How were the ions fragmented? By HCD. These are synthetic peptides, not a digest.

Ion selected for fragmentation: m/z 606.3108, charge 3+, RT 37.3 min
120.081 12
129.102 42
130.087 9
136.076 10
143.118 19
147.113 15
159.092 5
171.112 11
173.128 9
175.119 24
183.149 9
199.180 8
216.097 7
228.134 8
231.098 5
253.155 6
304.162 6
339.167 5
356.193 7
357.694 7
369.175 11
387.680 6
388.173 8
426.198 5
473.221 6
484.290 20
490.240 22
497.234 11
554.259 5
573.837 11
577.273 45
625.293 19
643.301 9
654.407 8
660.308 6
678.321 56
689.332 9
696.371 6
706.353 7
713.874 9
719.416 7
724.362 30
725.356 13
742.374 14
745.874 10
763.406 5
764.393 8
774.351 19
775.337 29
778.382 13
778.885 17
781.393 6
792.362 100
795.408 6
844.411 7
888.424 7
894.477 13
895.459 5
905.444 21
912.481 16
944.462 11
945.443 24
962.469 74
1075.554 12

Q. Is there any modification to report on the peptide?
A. Nope.

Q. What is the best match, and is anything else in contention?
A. EEKQAGVLGLNTSWER [very strong, 99%]

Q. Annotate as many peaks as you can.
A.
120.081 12 ?
129.102 42 ?
130.087 9 ?
136.076 10 ?
143.118 19 internal LG-CO
147.113 15 ?
159.092 5 W immonium
171.112 11 internal LG
173.128 9 ?
175.119 24 y1
183.149 9 ?
199.180 8 ?
216.097 7 internal NT
228.134 8 internal LN
231.098 5 a2
253.155 6 ?
304.162 6 y2
339.167 5 ?
356.193 7 internal QAGV
357.694 7 ?
369.175 11 b3-H2O
387.680 6 y6-H2O 2+
388.173 8 y6-NH3 2+
426.198 5 ?
473.221 6 ?
484.290 20 ?
490.240 22 y3
497.234 11 b4-H2O
554.259 5 ?
573.837 11 ?
577.273 45 y4
625.293 19 b6-H2O
643.301 9 b6
654.407 8 ?
660.308 6 y5-H2O
678.321 56 y5
689.332 9 ?
696.371 6 ?
706.353 7 ?
713.874 9 ?
719.416 7 ?
724.362 30 b7-H2O
725.356 13 ?
742.374 14 b7
745.874 10 ?
763.406 5 ?
764.393 8 ?
774.351 19 y6-H2O
775.337 29 y6-NH3
778.382 13 ?
778.885 17 ?
781.393 6 ?
792.362 100 y6
795.408 6 ?
844.411 7 ?
888.424 7 y7-NH3
894.477 13 ?
895.459 5 b9-NH3
905.444 21 y7
912.481 16 b9
944.462 11 y8-H2O
945.443 24 y8-NH3
962.469 74 y8
1075.554 12 y9

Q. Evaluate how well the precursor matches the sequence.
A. The m/z calculates to 606.3111, so the error is -0.5 ppm.

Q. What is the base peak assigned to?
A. The peak at m/z 792.362 is y6: the last 6 residues (NTSWER), charge 1+.